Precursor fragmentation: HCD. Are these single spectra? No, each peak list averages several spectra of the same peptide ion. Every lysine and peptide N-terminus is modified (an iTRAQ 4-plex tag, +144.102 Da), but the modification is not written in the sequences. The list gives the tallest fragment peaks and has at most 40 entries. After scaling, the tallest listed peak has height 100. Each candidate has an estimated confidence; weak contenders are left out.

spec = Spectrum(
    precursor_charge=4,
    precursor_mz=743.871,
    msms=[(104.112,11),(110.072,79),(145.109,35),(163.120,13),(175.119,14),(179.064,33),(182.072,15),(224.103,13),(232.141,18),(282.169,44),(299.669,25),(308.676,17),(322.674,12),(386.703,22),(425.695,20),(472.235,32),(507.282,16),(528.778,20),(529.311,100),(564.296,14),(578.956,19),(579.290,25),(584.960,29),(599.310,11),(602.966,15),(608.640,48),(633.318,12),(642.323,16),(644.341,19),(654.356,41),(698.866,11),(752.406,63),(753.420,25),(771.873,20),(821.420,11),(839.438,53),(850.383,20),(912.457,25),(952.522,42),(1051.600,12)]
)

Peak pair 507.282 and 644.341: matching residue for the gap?
Taking the difference yields 137.059, in agreement with histidine (H), residue mass 137.059.

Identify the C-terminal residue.
Arginine [R].

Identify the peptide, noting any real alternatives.
1. HPGAHQGNLASSLHSNAVISPGS(+79.97)PSLGR (high)

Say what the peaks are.
y_1 at 175.119, y_2 at 232.141, y_5 at 529.311, y_8 at 850.383, y_8(2+) at 425.695, b_1 at 282.169, b_4 at 507.282, b_5 at 644.341, b_5(2+) at 322.674, b_6(2+) at 386.703, b_8(2+) at 472.235, b_9(2+) at 528.778, b_10(2+) at 564.296, b_16(3+) at 584.960, b_17(2+) at 912.457, b_17(3+) at 608.640, y_6-H3PO4(2+) at 299.669, y_8-H3PO4 at 752.406, y_9-H3PO4 at 839.438, y_10-H3PO4 at 952.522, y_11-H3PO4 at 1051.600, b_12-H2O(2+) at 642.323, b_13-H2O(2+) at 698.866, imm. H at 110.072, whole tag at 145.109, y_8-H3PO4 13C at 753.420

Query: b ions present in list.
b1, b4, b5, b6, b8, b9, b10, b16 and b17.